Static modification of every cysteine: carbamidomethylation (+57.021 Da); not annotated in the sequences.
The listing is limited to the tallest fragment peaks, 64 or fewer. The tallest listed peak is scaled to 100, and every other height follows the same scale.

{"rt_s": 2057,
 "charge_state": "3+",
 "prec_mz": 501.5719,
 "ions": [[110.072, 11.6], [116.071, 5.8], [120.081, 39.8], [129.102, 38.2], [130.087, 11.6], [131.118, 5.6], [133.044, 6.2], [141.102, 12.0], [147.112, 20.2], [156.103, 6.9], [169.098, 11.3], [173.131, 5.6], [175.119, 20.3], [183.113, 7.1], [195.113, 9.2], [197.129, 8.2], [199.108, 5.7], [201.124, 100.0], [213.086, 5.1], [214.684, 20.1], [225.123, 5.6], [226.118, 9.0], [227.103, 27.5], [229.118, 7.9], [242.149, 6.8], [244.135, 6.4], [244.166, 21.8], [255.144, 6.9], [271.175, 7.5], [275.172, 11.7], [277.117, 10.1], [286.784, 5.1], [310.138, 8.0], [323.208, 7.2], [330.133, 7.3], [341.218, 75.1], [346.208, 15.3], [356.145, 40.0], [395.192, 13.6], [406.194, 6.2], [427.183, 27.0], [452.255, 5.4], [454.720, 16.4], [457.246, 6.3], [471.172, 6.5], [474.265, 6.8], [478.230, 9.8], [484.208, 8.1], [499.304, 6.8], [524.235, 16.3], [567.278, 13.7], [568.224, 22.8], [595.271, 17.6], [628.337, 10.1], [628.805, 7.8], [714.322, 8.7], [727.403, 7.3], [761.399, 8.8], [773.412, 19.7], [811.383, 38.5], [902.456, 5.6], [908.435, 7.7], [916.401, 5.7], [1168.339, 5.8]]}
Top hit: PAPEEAPPDEEPPK (confidence 99%)
Modifications: none | Chemical formula: C66H99N15O25 | Calculated mass: 1501.6937 Da | Mass error: +0.1 ppm | Matched intensity: 47% | Backbone bonds with an ion: 9 of 13 | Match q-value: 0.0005 | From protein: Rod outer segment membrane protein 1 (Rom1, P32958) | Taxon: Mus musculus | Residues whose order the peaks leave open: P1-A2, P3-E4, D9-E11
Fragment annotation:
- y3, 341.218
- PEE internal, 356.145
- y7, 811.383
- y1-18, 129.102
- APEE internal, 427.183
- PPDEE internal, 568.224
- y2, 244.166
- y1, 147.112
- b6, 595.271
- y8^2, 454.720
- b5, 524.235
- a6, 567.278
- b4, 395.192
- a2, 141.102
- y1-17, 130.087
- b2, 169.098
- y6, 714.322
- PPD internal, 310.138
- y8, 908.435
- y3-18, 323.208
- PDEE internal, 471.172
- y7^2, 406.194
- y4-18, 452.255

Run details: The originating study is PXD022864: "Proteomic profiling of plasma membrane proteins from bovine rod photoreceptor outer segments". Species listed for the study: Bos taurus and Mus musculus. Experimental condition: material: retina serial section; section number: 3. Digestion enzyme: trypsin. The spectra come from Q Exactive HF, and fragmentation was by HCD.